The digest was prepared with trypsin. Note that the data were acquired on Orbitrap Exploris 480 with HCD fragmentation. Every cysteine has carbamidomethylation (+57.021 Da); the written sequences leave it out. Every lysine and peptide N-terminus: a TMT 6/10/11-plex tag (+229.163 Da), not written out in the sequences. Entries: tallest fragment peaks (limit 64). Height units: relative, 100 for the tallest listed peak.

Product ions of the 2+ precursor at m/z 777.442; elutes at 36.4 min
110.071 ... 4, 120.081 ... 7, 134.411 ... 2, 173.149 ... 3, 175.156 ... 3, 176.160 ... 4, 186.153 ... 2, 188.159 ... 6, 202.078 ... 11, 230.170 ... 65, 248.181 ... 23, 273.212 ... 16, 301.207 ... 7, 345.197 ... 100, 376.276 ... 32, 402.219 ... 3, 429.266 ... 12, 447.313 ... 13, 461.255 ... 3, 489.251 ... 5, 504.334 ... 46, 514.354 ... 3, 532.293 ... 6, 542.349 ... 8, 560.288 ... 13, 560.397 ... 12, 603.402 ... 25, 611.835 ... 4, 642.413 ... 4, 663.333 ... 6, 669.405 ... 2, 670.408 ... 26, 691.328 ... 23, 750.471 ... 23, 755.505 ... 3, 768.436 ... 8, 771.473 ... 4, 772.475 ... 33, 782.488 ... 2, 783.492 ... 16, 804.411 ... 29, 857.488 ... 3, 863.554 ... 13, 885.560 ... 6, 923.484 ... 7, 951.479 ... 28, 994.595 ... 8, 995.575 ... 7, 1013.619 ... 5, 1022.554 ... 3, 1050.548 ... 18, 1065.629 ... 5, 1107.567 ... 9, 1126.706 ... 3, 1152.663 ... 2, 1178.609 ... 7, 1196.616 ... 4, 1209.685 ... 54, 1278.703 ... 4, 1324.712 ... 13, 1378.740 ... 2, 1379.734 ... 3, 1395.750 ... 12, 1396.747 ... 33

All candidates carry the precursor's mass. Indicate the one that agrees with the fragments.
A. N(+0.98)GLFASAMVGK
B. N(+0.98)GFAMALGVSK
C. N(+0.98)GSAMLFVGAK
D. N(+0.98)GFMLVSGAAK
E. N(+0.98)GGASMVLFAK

C, sequence N(+0.98)GSAMLFVGAK.

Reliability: very high
Explained peaks: 120.081 (imm F), 230.170 (cleaved tag), 345.197 (b1), 376.276 (y1), 402.219 (b2), 447.313 (y2), 461.255 (a3), 489.251 (b3), 504.334 (y3), 532.293 (a4), 560.288 (b4), 603.402 (y4), 663.333 (a5), 691.328 (b5), 750.471 (y5), 768.436 (precursor-18(2+)), 804.411 (b6), 863.554 (y6), 923.484 (a7), 951.479 (b7), 994.595 (y7), 1022.554 (a8), 1050.548 (b8), 1065.629 (y8), 1107.567 (b9), 1152.663 (y9), 1178.609 (b10), 1209.685 (y10)